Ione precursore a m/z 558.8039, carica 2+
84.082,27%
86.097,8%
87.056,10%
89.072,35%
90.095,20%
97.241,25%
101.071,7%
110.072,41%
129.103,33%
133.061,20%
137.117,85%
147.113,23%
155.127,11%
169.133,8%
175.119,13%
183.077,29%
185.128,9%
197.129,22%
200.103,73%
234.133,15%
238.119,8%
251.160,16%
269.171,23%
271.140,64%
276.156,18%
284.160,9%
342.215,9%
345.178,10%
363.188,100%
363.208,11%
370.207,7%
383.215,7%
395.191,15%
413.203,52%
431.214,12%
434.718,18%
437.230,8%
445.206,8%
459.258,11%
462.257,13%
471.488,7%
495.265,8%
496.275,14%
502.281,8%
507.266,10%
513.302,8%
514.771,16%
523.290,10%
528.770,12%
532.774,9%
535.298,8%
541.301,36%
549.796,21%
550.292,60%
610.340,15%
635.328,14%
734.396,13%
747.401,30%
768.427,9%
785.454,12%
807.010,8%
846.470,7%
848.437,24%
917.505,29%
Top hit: AQAVHQVNK[+8.0142]N, probability 0.99
Mods: a heavy SILAC label on K9
From protein: Asparagine synthetase [glutamine-hydrolyzing] (AsnS, Q7KTW9)
Species: Drosophila melanogaster
Residues the ladder does not order: none
Annotation: y1 = 133.061, y2 = 269.171, y3 = 383.215, y5 = 610.340, y6 = 747.401, y7 = 846.470, y8 = 917.505, y8 2+ = 459.258, y9 2+ = 523.290, b2 = 200.103, b3 = 271.140, b4 = 370.207, b5 = 507.266, b6 = 635.328, b7 = 734.396, b8 = 848.437, y2-H2O = 251.160, y9-NH3 2+ = 514.771, b2-NH3 = 183.077, a4 = 342.215, parent-H2O 2+ = 549.796, parent-NH3 2+ = 550.292, immonium N = 87.056, immonium Q = 101.071, immonium H = 110.072

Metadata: The sample analysed here came from Drosophila melanogaster. Sample conditions: strain: S2R+; material: cells; silac mix: Hakai knockdown (heavy) vs lacZ control knockdown (light), forward. Digestion protease: trypsin. Acquired on Q Exactive Plus with HCD.